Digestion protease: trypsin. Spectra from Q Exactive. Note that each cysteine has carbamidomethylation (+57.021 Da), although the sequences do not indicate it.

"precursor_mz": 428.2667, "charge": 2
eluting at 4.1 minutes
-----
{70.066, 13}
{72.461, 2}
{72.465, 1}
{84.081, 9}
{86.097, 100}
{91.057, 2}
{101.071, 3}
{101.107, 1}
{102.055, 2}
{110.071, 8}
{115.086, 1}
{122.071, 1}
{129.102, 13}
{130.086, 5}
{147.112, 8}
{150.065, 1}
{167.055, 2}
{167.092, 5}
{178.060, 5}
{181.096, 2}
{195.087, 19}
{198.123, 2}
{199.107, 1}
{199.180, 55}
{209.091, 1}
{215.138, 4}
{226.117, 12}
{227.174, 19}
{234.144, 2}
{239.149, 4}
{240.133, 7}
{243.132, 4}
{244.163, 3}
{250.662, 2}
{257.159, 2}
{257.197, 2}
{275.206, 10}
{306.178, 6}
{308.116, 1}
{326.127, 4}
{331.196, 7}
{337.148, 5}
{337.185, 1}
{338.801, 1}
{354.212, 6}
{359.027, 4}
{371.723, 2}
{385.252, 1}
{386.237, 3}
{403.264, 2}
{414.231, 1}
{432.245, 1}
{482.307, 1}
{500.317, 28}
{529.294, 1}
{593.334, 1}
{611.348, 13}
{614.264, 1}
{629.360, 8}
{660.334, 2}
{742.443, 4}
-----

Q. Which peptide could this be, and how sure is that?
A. LLEPQKK
Confidence: almost certain, 99%
Also possible: none in contention

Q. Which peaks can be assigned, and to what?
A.
- 70.066: immonium P
- 84.081: immonium K-NH3
- 86.097: immonium L/I
- 101.071: immonium Q
- 101.107: immonium K
- 102.055: immonium E
- 129.102: y1-H2O+
- 130.086: y1-NH3+
- 147.112: y1+
- 198.123: int(PQ-CO)
- 199.180: a2+
- 215.138: int(LE-CO)
- 226.117: int(PQ)
- 227.174: b2+
- 243.132: int(LE)
- 250.662: y4++
- 257.159: int(QK)
- 257.197: y2-H2O+
- 275.206: y2+
- 306.178: y5-H2O++
- 354.212: int(PQK)
- 371.723: y6++
- 385.252: y3-H2O+
- 386.237: y3-NH3+
- 403.264: y3+
- 482.307: y4-H2O+
- 500.317: y4+
- 611.348: y5-H2O+
- 629.360: y5+
- 742.443: y6+

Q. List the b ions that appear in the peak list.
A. b2.

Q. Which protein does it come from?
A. 4Fe-4S ferredoxin-type domain-containing protein (NITMOv2_1135, A0A0K2G9B8), residues 92 to 98.

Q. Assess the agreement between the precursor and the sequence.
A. With a calculated m/z of 428.2686, the error comes to -4.3 ppm.